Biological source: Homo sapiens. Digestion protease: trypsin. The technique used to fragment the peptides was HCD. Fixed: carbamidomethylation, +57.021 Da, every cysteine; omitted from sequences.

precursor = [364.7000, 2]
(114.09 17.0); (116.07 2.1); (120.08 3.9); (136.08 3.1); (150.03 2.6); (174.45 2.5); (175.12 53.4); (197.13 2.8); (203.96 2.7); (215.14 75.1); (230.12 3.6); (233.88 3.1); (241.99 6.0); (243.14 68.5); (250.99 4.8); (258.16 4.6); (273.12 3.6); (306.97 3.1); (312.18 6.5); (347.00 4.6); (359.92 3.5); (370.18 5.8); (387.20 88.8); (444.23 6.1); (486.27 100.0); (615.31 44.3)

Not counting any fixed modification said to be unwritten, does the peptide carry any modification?
No, nothing to report.

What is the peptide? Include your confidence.
* LEVPDR | probable, 90%

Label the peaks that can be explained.
y4 486.27 | y3 387.20 | a2 215.14 | b2 243.14 | y1 175.12 | y5 615.31 | y3-NH3 370.18 | y2-NH3 273.12 | internal-VP 197.13

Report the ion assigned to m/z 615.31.
It is y5 at m/z 615.31: the last 5 residues (EVPDR), charge 1+.